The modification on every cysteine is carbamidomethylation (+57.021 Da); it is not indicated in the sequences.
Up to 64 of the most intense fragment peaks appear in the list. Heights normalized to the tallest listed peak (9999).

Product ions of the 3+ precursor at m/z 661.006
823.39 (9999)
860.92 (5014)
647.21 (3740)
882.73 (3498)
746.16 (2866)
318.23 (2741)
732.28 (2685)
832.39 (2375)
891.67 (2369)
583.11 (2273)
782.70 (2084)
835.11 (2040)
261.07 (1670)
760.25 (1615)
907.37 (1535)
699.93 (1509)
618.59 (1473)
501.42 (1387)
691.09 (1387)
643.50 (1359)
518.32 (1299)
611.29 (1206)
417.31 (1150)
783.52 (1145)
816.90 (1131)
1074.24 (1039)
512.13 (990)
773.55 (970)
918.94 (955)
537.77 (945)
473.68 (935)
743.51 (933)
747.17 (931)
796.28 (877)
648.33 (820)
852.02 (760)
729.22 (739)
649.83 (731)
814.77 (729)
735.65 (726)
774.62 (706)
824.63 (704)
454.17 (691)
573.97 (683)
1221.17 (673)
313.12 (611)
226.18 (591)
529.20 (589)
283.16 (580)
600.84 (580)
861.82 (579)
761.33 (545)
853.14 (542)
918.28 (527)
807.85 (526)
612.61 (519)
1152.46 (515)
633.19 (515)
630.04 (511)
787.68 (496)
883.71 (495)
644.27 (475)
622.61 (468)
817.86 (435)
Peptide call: AQLAQAYAQEFLETVGNK (confidence 99%)
Modifications: none
Chemical formula: C88H137N23O29
Matched intensity: 72%
Bond coverage: 13 of 17
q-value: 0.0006
Measured neutral mass: 1979.996 Da
What each peak is: 261.07 (y(2)), 313.12 (b(3)), 318.23 (y(3)), 417.31 (y(4)), 454.17 (y(8)^2+), 473.68 (b(9)^2+), 512.13 (b(5)), 518.32 (y(5)), 537.77 (b(10)^2+), 583.11 (b(6)), 611.29 (b(11)^2+), 618.59 (y(11)^2+), 647.21 (y(6)), 648.33 (y(6) iso1), 699.93 (y(12)^2+), 729.22 (b(7)-NH3), 732.28 (b(13)^2+), 746.16 (b(7)), 747.17 (b(7) iso1), 760.25 (y(7)), 761.33 (y(7) iso1), 782.70 (b(14)^2+), 823.39 (b(15)-H2O^2+), 832.39 (b(15)^2+), 835.11 (y(15)^2+), 852.02 (b(16)-H2O^2+), 860.92 (b(16)^2+), 882.73 (y(16)-H2O^2+ or y(16)-NH3^2+), 891.67 (y(16)^2+), 907.37 (y(8)), 1074.24 (b(10))

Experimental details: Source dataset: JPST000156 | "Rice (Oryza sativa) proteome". organism=Oryza sativa. Conditions of this sample: material: undifferentiated cultured cells; extract: tryptic digest. enzyme=trypsin. The mass spectrometer was LTQ Orbitrap. Fragments were measured at unit resolution, so match them within 0.5 m/z.